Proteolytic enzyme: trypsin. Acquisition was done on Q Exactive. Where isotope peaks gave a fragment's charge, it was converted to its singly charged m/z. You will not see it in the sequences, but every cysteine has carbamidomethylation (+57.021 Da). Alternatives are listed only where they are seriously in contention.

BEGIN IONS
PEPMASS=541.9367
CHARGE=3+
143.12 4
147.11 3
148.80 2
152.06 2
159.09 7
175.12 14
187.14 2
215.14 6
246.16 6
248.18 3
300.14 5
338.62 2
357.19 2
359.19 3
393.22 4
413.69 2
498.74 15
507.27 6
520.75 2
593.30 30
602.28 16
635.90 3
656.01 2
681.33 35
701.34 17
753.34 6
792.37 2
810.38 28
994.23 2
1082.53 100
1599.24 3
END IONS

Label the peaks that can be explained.
175.12 → y1
246.16 → y2
393.22 → y3
507.27 → y4
681.33 → y6
810.38 → y7
602.28 → b5
701.34 → b6
792.37 → y7-H2O

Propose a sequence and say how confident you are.
VM(ox)HFAVIESSNFAR (prob. 0.98)

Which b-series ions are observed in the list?
b5 and b6.

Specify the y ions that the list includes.
y1, y2, y3, y4, y6 and y7.

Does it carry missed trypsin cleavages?
No, none.